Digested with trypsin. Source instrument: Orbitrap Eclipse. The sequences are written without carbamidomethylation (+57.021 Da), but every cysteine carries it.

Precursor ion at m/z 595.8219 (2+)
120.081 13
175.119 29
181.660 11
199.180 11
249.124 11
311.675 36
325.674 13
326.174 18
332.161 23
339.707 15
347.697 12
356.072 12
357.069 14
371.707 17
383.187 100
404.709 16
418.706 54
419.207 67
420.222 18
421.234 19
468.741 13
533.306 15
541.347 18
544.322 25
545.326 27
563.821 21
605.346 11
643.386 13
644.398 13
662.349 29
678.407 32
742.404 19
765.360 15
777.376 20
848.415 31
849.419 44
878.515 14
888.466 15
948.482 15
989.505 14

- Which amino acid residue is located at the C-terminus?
  Residue: arginine (R).

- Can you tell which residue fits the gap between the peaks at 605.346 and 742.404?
  Difference 137.058, in line with histidine (H) (residue mass 137.059).

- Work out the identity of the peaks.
  120.081 is imm(F); 175.119 is y_1; 249.124 is b_2; 332.161 is b_3-H2O; 339.707 is y_6-CH4SO^2; 371.707 is y_6^2; 541.347 is y_5-CH4SO; 563.821 is parent-CH4SO^2; 605.346 is y_5; 678.407 is y_6-CH4SO; 742.404 is y_6

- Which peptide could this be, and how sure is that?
  FTTVHM[Oxidation]ALVR (99%)
Apparently also in the isolation window: ALRDGHDAVADEIASSR (3+, m/z 594.96): 420.222 is y_4; 533.306 is y_5; 662.349 is y_6; 777.376 is y_7; 848.415 is y_8